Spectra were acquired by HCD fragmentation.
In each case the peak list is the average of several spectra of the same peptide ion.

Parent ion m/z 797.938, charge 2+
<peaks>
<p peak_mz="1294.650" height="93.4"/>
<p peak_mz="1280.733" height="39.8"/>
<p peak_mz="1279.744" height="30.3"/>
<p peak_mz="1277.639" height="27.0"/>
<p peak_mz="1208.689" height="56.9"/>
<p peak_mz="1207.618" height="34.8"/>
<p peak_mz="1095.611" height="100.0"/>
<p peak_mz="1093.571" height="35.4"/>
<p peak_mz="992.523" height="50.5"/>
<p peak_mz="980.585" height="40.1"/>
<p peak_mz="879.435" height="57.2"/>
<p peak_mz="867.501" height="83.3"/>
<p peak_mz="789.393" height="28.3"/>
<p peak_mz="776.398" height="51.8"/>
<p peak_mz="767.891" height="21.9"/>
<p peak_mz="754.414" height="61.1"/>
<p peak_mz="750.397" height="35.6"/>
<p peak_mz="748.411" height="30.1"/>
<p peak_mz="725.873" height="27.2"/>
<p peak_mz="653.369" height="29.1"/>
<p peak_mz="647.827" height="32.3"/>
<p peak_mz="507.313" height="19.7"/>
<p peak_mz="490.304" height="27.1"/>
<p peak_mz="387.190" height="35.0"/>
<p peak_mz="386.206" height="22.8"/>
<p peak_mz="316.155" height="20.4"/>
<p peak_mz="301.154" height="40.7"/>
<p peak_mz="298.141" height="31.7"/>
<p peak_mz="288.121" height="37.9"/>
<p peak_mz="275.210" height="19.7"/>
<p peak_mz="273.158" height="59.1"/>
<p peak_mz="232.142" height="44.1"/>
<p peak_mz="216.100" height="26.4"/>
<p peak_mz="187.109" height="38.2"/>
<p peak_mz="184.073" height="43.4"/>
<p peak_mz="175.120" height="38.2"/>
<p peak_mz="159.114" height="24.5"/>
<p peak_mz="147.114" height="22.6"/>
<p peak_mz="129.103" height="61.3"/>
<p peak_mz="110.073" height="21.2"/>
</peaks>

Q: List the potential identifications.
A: VSQ(+0.98)ALDILTYTNKK
Certainty: 0.99

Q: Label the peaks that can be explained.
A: 129.103 (y1-H2O), 147.114 (y1), 159.114 (a2), 187.109 (b2), 216.100 (int. TN), 275.210 (y2), 288.121 (int. SQ(+0.98)A), 298.141 (b3-H2O), 316.155 (b3), 387.190 (b4), 490.304 (y4), 653.369 (y5), 748.411 (y13++), 754.414 (y6), 867.501 (y7), 980.585 (y8), 1095.611 (y9), 1208.689 (y10), 1279.744 (y11), 1280.733 (y11 isotope)

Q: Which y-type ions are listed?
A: y1, y2, y4, y5, y6, y7, y8, y9, y10, y11 and y13.

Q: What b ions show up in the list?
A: b2, b3 and b4.

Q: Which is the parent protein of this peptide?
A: Large ribosomal subunit protein uL22 (rplV, P61175), residues 29 to 42.